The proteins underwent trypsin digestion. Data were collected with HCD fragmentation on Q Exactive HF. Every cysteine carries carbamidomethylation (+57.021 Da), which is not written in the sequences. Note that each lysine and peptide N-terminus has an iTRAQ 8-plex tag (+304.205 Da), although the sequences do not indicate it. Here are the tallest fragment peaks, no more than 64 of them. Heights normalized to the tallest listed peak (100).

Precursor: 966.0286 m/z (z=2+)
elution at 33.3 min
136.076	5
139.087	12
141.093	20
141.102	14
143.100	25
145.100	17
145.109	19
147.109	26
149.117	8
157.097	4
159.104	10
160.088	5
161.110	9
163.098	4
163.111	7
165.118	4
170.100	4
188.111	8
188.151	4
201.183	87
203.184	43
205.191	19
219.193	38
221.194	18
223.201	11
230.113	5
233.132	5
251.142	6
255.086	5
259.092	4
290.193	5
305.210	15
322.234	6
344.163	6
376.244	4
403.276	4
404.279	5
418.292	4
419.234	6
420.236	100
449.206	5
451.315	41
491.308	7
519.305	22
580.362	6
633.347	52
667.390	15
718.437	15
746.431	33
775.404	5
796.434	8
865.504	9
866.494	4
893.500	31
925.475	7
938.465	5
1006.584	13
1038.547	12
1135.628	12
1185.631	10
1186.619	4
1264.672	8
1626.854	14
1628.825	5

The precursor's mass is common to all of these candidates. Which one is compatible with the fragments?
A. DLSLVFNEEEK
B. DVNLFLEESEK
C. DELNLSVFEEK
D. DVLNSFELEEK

B, namely DVNLFLEESEK. Matches among the b and y ions: 3 for A, 15 for B, 3 for C and 6 for D.

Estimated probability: 0.99
Identified fragments:
cleaved tag	305.21
b1	420.24
y1	451.32
a2	491.31
b2	519.31
y2	580.36
b3	633.35
y3	667.39
a4	718.44
b4	746.43
y4	796.43
a5	865.50
b5	893.50
y5	925.48
b6	1006.58
y6	1038.55
b7	1135.63
y7	1185.63
b8	1264.67